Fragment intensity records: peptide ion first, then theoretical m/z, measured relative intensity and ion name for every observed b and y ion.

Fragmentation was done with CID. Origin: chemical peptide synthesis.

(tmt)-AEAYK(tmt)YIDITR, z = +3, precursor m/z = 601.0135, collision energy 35
175.119(1%) "y1";
301.207(1%) "b1";
389.251(30%) "y3";
390.716(4%) "y6²⁺";
430.250(4%) "b2";
501.287(1%) "b3";
504.278(1%) "y4";
511.308(6%) "b5²⁺";
569.345(2%) "y7²⁺";
592.839(7%) "b6²⁺";
617.362(1%) "y5";
649.381(7%) "b7²⁺";
650.877(2%) "y8²⁺";
664.350(1%) "b4";
686.395(7%) "y9²⁺";
706.895(100%) "b8²⁺";
750.917(2%) "y10²⁺";
763.437(9%) "b9²⁺";
780.425(2%) "y6";
813.961(9%) "b10²⁺"

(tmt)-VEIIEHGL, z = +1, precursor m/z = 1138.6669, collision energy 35
329.239(2%) "b1";
458.281(23%) "b2";
568.309(1%) "y5";
571.365(31%) "b3";
681.393(4%) "y6";
684.449(40%) "b4";
810.436(7%) "y7";
813.492(100%) "b5";
950.551(68%) "b6";
1007.572(35%) "b7"

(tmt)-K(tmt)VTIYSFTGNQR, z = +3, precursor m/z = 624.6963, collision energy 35
294.218(19%) "b1²⁺";
303.178(3%) "y2";
343.752(34%) "b2²⁺";
394.276(100%) "b3²⁺";
417.220(1%) "y3";
450.818(66%) "b4²⁺";
474.242(21%) "y4";
486.730(1%) "y8²⁺";
532.349(90%) "b5²⁺";
575.290(81%) "y5";
587.428(13%) "b1";
593.796(4%) "y10²⁺";
649.400(37%) "b7²⁺";
686.497(12%) "b2";
699.924(46%) "b8²⁺";
722.358(30%) "y6";
728.434(12%) "b9²⁺";
785.456(37%) "b10²⁺";
787.544(6%) "b3";
809.390(63%) "y7";
849.485(30%) "b11²⁺";
900.628(12%) "b4";
972.453(61%) "y8";
1063.692(4%) "b5";
1085.537(19%) "y9";
1150.724(3%) "b6";
1186.585(15%) "y10";
1285.654(7%) "y11"

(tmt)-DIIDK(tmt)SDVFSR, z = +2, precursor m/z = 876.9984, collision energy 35
345.197(14%) "b1";
409.219(3%) "y3";
458.281(9%) "b2";
508.288(67%) "y4";
522.329(1%) "b5²⁺";
534.306(48%) "y7²⁺";
565.845(1%) "b6²⁺";
571.365(6%) "b3";
591.819(3%) "y8²⁺";
623.315(19%) "y5";
648.361(4%) "y9²⁺";
672.892(6%) "b8²⁺";
686.392(79%) "b4";
704.904(100%) "y10²⁺";
710.347(7%) "y6";
746.427(9%) "b9²⁺";
789.943(11%) "b10²⁺";
1043.650(5%) "b5";
1067.605(74%) "y7";
1130.682(2%) "b6";
1182.632(11%) "y8";
1245.709(70%) "b7";
1295.716(8%) "y9";
1344.777(4%) "b8";
1408.800(9%) "y10";
1491.846(2%) "b9";
1578.878(6%) "b10"

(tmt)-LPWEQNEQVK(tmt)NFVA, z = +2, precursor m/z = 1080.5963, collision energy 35
343.254(17%) "b1";
626.386(6%) "b3";
639.356(1%) "y9²⁺";
755.429(12%) "b4";
767.907(3%) "y11²⁺";
807.493(25%) "y5";
855.983(26%) "b10²⁺";
860.946(2%) "y12²⁺";
883.488(5%) "b5";
906.561(11%) "y6";
909.473(21%) "y13²⁺";
913.004(32%) "b11²⁺";
986.538(67%) "b12²⁺";
997.530(8%) "b6";
1034.620(14%) "y7";
1036.073(100%) "b13²⁺";
1126.573(7%) "b7";
1163.662(7%) "y8";
1254.632(7%) "b8";
1277.705(7%) "y9";
1353.700(7%) "b9";
1405.764(9%) "y10";
1534.806(5%) "y11";
1720.886(2%) "y12";
1817.938(27%) "y13"

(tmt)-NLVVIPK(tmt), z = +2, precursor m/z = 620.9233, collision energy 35
344.213(17%) "b1";
376.276(8%) "y1";
457.297(30%) "b2";
473.328(100%) "y2";
556.366(45%) "b3";
586.413(22%) "y3";
655.434(39%) "b4";
685.481(30%) "y4";
768.518(48%) "b5";
784.549(21%) "y5";
897.633(7%) "y6"

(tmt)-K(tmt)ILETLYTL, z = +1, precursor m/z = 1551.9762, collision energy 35
587.428(23%) "b1";
700.512(19%) "b2";
813.596(21%) "b3";
942.639(52%) "b4";
1043.687(47%) "b5";
1156.771(75%) "b6";
1319.834(100%) "b7";
1420.882(50%) "b8"

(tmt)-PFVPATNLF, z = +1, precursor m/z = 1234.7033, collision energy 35
474.291(35%) "b2";
573.360(100%) "b3";
662.351(16%) "y6";
670.413(3%) "b4";
741.450(18%) "b5";
761.419(4%) "y7";
842.497(18%) "b6";
956.540(42%) "b7";
1069.624(93%) "b8"

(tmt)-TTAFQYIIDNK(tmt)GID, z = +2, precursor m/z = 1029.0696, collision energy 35
331.218(3%) "b1";
432.266(5%) "b2";
503.303(9%) "b3";
640.358(3%) "y9²⁺";
650.371(11%) "b4";
661.408(10%) "y4";
704.388(2%) "y10²⁺";
775.451(100%) "y5";
777.922(5%) "y11²⁺";
778.430(24%) "b5";
813.440(2%) "y12²⁺";
863.964(6%) "y13²⁺";
877.498(18%) "b11²⁺";
890.478(52%) "y6";
906.009(21%) "b12²⁺";
941.493(34%) "b6";
962.551(60%) "b13²⁺";
1003.562(20%) "y7";
1054.577(35%) "b7";
1116.646(12%) "y8";
1167.661(39%) "b8";
1279.710(11%) "y9";
1282.688(80%) "b9";
1396.731(3%) "b10";
1407.768(4%) "y10";
1554.837(4%) "y11";
1625.874(2%) "y12";
1726.921(2%) "y13";
1811.010(1%) "b12"